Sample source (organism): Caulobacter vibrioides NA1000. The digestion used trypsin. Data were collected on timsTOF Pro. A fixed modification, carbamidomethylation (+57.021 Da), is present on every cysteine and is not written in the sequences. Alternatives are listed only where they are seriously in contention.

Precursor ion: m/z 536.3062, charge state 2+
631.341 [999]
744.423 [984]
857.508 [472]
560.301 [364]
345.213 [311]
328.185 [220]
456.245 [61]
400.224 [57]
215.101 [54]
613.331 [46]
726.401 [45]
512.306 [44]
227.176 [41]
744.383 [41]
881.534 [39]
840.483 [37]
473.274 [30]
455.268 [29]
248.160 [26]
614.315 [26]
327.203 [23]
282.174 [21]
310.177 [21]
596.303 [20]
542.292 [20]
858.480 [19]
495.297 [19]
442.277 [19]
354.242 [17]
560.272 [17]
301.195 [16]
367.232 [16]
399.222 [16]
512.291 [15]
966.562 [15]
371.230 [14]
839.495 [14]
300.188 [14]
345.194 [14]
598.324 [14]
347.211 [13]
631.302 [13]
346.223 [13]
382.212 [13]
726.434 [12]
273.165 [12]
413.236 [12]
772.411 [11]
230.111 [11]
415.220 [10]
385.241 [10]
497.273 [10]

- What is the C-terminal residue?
  Residue: lysine (K).

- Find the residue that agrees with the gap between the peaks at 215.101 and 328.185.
  The two peaks differ by 113.084; this matches leucine or isoleucine (L/I), residue mass 113.084.

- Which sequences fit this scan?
  DVILASQPTK
Estimated probability: 0.99

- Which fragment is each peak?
  m/z 215.10: b2
m/z 227.18: IL internal
m/z 248.16: y2
m/z 300.19: a3
m/z 310.18: b3-H2O
m/z 327.20: y3-H2O
m/z 328.19: b3
m/z 345.21: y3
m/z 385.24: ILAS internal
m/z 456.25: y4-NH3
m/z 473.27: y4
m/z 512.31: b5
m/z 542.29: y5-H2O
m/z 560.30: y5
m/z 613.33: y6-H2O
m/z 614.32: y6-NH3
m/z 631.34: y6
m/z 744.42: y7
m/z 839.50: y8-H2O
m/z 840.48: y8-NH3
m/z 857.51: y8

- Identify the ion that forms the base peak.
  m/z 631.341 is due to y6, that is, the last 6 residues (ASQPTK), charge 1+.